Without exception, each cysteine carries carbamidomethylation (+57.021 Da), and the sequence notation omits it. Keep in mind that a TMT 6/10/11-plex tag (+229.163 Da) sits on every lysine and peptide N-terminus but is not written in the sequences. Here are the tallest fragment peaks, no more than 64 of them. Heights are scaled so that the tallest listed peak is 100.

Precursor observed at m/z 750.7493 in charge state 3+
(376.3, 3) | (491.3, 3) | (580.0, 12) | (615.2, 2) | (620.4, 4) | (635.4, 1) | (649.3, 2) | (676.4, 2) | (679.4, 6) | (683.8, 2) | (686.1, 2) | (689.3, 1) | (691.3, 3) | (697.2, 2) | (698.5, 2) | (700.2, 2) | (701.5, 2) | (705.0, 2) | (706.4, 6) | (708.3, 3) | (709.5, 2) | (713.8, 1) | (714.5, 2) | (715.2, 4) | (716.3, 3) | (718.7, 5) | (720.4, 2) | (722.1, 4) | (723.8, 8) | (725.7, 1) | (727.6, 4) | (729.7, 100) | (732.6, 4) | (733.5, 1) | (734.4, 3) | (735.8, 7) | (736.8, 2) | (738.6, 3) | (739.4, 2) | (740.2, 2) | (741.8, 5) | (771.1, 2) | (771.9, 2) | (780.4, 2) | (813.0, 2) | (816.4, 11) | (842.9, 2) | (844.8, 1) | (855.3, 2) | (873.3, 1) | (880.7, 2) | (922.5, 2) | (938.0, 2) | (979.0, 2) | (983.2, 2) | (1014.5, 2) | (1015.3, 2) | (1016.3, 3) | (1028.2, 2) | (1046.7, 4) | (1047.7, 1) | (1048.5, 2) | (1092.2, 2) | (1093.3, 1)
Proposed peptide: LLTEKDAQIAM[Oxidation]MQQR
Conf.: 0.60
Competing matches: LLTEKDAQIAMM[Oxidation]QQR, probability 0.25
Neutral mass: 2249.226 Da
Peaks accounted for for the leading candidate: 580.0 -> b6(2+), 679.4 -> b8(2+), 691.3 -> y5-H2O, 780.4 -> y6

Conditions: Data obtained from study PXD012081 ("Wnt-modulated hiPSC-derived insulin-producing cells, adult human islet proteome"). The origin of the sample is Homo sapiens. Experimental condition: run type: fraction series; material: hiPSC-derived pancreatic endocrine cells and adult pancreatic islets (mixed in TMT pool); extract: basic pH reversed-phase peptide fraction. Protease for the digest: trypsin. These are CID spectra acquired on Orbitrap Fusion. Low-resolution MS/MS; allow 0.5 m/z on fragment masses.